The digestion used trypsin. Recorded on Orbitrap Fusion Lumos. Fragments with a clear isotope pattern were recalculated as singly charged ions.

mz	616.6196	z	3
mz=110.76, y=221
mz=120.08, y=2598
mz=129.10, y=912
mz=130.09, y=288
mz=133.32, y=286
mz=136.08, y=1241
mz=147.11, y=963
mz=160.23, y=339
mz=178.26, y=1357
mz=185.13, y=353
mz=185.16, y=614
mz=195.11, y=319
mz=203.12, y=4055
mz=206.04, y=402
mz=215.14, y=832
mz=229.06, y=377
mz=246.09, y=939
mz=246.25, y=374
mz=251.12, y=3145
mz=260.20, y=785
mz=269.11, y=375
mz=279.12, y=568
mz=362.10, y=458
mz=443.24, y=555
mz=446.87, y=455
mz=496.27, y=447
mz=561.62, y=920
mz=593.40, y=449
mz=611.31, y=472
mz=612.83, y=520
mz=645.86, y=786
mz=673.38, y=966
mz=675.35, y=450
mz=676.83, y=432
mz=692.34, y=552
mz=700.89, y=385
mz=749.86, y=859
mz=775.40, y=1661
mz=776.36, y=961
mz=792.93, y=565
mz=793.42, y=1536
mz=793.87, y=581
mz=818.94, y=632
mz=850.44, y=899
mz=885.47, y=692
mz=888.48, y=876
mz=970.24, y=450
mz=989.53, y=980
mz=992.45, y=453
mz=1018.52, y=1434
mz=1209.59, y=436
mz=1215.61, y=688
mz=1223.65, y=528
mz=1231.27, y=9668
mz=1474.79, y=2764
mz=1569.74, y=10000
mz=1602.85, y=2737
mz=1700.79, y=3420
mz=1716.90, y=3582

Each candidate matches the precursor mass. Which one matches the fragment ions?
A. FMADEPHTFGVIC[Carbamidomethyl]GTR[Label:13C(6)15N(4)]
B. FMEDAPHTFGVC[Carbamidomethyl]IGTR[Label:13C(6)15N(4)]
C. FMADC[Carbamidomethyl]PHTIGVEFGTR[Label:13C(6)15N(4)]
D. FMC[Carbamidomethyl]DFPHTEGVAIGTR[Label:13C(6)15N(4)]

(C)
The b and y ion matches total 6 for A, 4 for B, 10 for C and 4 for D.

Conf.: very high, 99%
Ion assignments:
120.08,imm. F
185.13,y1
251.12,a2
279.12,b2
692.34,y12^2
749.86,y13^2
775.40,y7
776.36,y14-H2O^2
888.48,y8
989.53,y9
1223.65,y11
1569.74,y14
1700.79,y15